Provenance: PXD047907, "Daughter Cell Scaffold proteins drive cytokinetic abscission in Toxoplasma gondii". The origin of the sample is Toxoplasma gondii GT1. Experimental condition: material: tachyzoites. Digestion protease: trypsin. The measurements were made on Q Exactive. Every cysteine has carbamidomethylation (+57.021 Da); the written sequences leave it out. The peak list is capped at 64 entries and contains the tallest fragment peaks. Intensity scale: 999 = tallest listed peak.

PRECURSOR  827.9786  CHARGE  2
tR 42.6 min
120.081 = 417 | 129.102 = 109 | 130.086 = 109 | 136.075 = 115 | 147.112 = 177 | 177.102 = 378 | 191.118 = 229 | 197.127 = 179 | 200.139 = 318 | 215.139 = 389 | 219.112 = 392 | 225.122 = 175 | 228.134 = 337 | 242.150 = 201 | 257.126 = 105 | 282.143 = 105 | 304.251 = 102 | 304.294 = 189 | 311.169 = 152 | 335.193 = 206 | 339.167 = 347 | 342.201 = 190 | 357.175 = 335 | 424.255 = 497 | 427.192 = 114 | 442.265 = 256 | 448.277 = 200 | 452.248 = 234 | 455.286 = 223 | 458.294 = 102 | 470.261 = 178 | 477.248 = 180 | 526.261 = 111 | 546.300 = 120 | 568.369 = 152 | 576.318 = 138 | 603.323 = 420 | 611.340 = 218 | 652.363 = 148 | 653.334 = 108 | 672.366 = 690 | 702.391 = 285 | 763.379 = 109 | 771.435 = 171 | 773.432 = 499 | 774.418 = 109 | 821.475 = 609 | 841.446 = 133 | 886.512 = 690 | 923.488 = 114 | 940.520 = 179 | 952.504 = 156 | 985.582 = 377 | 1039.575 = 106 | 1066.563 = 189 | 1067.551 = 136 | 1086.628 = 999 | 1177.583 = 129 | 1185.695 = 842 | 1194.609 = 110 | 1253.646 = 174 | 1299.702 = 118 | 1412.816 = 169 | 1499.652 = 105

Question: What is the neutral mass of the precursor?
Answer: The neutral mass is 1653.943 Da, from (m/z − 1.00728) × 2.

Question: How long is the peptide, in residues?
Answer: The peptide is 16 residues long.

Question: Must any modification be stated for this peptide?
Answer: None.

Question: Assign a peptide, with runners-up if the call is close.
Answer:
1. ELGGIVTVLAVGHYVK | 0.99

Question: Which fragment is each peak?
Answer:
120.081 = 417 n/a | 129.102 = 109 y1-H2O | 130.086 = 109 y1-NH3 | 136.075 = 115 immonium Y | 147.112 = 177 y1 | 177.102 = 378 n/a | 191.118 = 229 n/a | 197.127 = 179 n/a | 200.139 = 318 n/a | 215.139 = 389 a2 | 219.112 = 392 n/a | 225.122 = 175 b2-H2O | 228.134 = 337 internal LGG | 242.150 = 201 n/a | 257.126 = 105 n/a | 282.143 = 105 b3-H2O | 304.251 = 102 n/a | 304.294 = 189 n/a | 311.169 = 152 n/a | 335.193 = 206 n/a | 339.167 = 347 b4-H2O | 342.201 = 190 n/a | 357.175 = 335 b4 | 424.255 = 497 n/a | 427.192 = 114 n/a | 442.265 = 256 a5 | 448.277 = 200 n/a | 452.248 = 234 b5-H2O | 455.286 = 223 n/a | 458.294 = 102 n/a | 470.261 = 178 b5 | 477.248 = 180 n/a | 526.261 = 111 n/a | 546.300 = 120 y4 | 568.369 = 152 n/a | 576.318 = 138 n/a | 603.323 = 420 y5 | 611.340 = 218 n/a | 652.363 = 148 b7-H2O | 653.334 = 108 n/a | 672.366 = 690 n/a | 702.391 = 285 y6 | 763.379 = 109 n/a | 771.435 = 171 n/a | 773.432 = 499 y7 | 774.418 = 109 n/a | 821.475 = 609 n/a | 841.446 = 133 n/a | 886.512 = 690 y8 | 923.488 = 114 n/a | 940.520 = 179 n/a | 952.504 = 156 n/a | 985.582 = 377 y9 | 1039.575 = 106 n/a | 1066.563 = 189 n/a | 1067.551 = 136 n/a | 1086.628 = 999 y10 | 1177.583 = 129 n/a | 1185.695 = 842 y11 | 1194.609 = 110 n/a | 1253.646 = 174 n/a | 1299.702 = 118 n/a | 1412.816 = 169 y14 | 1499.652 = 105 n/a

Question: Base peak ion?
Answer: The ion y10 accounts for m/z 1086.628: the last 10 residues (TVLAVGHYVK), charge 1+.

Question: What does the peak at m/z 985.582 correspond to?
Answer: m/z 985.582 corresponds to y9, i.e. the last 9 residues (VLAVGHYVK), charge 1+.

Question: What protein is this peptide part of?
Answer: Microneme protein MIC2 (TGGT1_201780, A0A125YK19), residues 206 to 221.

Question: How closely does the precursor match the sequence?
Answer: theoretical_mz=827.9800; error=-1.7 ppm.